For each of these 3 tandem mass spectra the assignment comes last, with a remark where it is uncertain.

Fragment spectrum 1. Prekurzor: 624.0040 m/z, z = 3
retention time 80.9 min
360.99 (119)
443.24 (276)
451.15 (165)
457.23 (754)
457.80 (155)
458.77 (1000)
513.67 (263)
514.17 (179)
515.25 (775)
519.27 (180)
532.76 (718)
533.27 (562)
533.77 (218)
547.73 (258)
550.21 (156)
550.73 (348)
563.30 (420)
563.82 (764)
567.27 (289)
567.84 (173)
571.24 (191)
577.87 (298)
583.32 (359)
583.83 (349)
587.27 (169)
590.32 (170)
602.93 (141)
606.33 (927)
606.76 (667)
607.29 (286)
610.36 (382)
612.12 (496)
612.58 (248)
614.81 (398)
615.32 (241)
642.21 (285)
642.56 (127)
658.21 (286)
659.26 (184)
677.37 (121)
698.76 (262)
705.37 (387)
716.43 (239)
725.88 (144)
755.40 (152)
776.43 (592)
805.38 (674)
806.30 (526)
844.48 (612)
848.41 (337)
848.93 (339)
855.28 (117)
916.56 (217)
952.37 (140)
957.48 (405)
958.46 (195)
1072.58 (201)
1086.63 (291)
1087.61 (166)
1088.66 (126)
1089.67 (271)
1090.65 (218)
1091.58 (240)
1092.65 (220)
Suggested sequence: (tmtpro)-DGVEAHLQELLADR [confident]
Precursor error: -0.8 ppm
Peak annotations:
| m/z | ion |
|---|---|
| 457.23 | b(6) 2+ or y(4)-NH3 |
| 513.67 | b(7) 2+ |
| 547.73 | y(9) 2+ |
| 577.87 | b(8) 2+ |
| 583.32 | y(10) 2+ |
| 587.27 | y(5) |
| 642.21 | b(9) 2+ |
| 698.76 | b(10) 2+ |
| 705.37 | b(4) |
| 716.43 | y(6) |
| 725.88 | y(13) 2+ |
| 755.40 | b(11) 2+ |
| 776.43 | b(5) |
| 844.48 | y(7) |
| 848.93 | b(13) 2+ |
| 957.48 | y(8) |
| 958.46 | y(8) iso1 |

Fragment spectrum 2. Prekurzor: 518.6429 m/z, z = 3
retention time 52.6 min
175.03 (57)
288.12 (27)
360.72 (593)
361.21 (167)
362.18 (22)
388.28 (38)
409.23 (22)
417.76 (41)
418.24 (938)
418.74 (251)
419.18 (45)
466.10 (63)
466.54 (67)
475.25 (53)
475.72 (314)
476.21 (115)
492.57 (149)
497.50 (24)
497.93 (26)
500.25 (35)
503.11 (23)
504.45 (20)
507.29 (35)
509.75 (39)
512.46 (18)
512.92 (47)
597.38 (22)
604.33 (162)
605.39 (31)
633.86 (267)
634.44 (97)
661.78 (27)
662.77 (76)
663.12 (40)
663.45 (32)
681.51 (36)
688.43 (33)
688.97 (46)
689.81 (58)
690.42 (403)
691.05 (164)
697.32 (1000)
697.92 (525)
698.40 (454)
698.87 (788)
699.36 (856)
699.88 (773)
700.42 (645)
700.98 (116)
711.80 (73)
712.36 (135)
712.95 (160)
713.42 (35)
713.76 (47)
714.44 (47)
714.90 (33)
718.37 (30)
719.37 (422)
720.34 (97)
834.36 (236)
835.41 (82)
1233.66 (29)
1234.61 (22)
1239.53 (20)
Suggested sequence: (tmtpro)-GIEDDK(tmtpro)LR [possible]; (tmtpro)-GLEDDK(tmtpro)LR [possible]
Mass alone cannot separate the I and L versions.
Peak annotations, assuming the first:
| m/z | ion |
|---|---|
| 175.03 | y(1) |
| 288.12 | y(2) |
| 417.76 | b(5) 2+ |
| 418.24 | y(4) 2+ |
| 475.25 | b(2) |
| 475.72 | y(5) 2+ |
| 604.33 | b(3) |
| 605.39 | b(3) iso1 |
| 633.86 | b(6) 2+ |
| 681.51 | b(7)-H2O 2+ |
| 690.42 | b(7) 2+ |
| 719.37 | b(4) |
| 720.34 | b(4) iso1 |
| 834.36 | b(5) |

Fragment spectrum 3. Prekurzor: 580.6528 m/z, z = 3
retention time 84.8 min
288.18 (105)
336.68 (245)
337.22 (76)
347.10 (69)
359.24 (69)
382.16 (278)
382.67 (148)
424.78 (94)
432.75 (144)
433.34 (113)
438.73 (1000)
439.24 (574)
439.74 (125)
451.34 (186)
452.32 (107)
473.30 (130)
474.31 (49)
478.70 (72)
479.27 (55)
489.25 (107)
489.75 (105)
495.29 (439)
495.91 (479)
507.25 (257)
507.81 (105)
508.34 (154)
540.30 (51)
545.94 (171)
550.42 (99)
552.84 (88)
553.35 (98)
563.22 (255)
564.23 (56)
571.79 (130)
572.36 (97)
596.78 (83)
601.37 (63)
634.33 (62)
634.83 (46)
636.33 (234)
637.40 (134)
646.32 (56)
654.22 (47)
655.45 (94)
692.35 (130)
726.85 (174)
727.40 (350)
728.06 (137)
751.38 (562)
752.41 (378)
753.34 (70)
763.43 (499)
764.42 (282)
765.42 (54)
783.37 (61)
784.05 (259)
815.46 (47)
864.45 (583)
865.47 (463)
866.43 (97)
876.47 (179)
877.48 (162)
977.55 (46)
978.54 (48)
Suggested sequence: (tmtpro)-GIGC(cam)AILDYNALR [confident]
Precursor error: +0.3 ppm
Peak annotations:
| m/z | ion |
|---|---|
| 288.18 | y(2) |
| 359.24 | y(3) |
| 432.75 | y(7) 2+ |
| 438.73 | b(6) 2+ |
| 473.30 | y(4) |
| 474.31 | y(4) iso1 |
| 489.25 | y(8) 2+ |
| 495.29 | b(7) 2+ |
| 552.84 | b(8) 2+ |
| 634.33 | b(9) 2+ |
| 636.33 | y(5) |
| 692.35 | b(4) |
| 726.85 | b(11) 2+ |
| 751.38 | y(6) |
| 763.43 | b(5) |
| 764.42 | b(5) iso1 |
| 783.37 | b(12) 2+ |
| 864.45 | y(7) |
| 876.47 | b(6) |
| 977.55 | y(8) |

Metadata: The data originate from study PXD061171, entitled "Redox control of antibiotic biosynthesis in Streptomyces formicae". In terms of species, the sample is from Streptomyces formicae. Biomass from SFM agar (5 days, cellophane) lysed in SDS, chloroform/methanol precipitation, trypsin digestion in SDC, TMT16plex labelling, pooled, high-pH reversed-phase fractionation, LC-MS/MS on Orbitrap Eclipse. Sample details: material: whole-cell biomass; medium: SFM agar; time: 5 days growth. Enzyme: trypsin. Instrument used: Orbitrap Eclipse. Fragmentation used: CID. Low-resolution MS/MS; allow 0.5 m/z on fragment masses.